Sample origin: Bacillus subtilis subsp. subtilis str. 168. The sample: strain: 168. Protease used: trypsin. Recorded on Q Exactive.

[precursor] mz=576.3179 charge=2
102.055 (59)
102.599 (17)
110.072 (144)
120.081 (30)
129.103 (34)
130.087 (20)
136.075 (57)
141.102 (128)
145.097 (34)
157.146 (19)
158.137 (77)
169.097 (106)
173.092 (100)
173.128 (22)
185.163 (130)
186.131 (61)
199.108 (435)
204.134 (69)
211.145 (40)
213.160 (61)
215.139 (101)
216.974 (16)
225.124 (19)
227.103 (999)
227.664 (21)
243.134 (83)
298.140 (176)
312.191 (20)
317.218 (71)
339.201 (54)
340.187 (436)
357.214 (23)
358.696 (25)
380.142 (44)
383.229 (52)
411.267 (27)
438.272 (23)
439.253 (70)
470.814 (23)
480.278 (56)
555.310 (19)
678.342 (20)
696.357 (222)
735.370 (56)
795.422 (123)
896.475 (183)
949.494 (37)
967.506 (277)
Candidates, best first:
#1 ALATVSEYLGK, 99%
Calculated mass: 1150.6234 Da | Precursor mass error: -1.9 ppm | Share of listed intensity explained: 28% | Bond coverage: 7 of 10 | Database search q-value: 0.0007 | Protein: 1-pyrroline-5-carboxylate dehydrogenase 2 (putC, P94391) | Stretches of unproven order: A1-L2, S6-E7, G10-K11
Fragment assignments:
102.055 (59) imm. E
102.599 (17) n/a
110.072 (144) n/a
120.081 (30) n/a
129.103 (34) y1-H2O
130.087 (20) y1-NH3
136.075 (57) imm. Y
141.102 (128) n/a
145.097 (34) n/a
157.146 (19) n/a
158.137 (77) n/a
169.097 (106) n/a
173.092 (100) n/a
173.128 (22) n/a
185.163 (130) n/a
186.131 (61) n/a
199.108 (435) n/a
204.134 (69) y2
211.145 (40) n/a
213.160 (61) n/a
215.139 (101) n/a
216.974 (16) n/a
225.124 (19) n/a
227.103 (999) n/a
227.664 (21) n/a
243.134 (83) n/a
298.140 (176) n/a
312.191 (20) n/a
317.218 (71) y3
339.201 (54) b4-H2O
340.187 (436) n/a
357.214 (23) b4
358.696 (25) n/a
380.142 (44) internal-SEY
383.229 (52) n/a
411.267 (27) n/a
438.272 (23) b5-H2O
439.253 (70) n/a
470.814 (23) n/a
480.278 (56) y4
555.310 (19) n/a
678.342 (20) y6-H2O
696.357 (222) y6
735.370 (56) n/a
795.422 (123) y7
896.475 (183) y8
949.494 (37) y9-H2O
967.506 (277) y9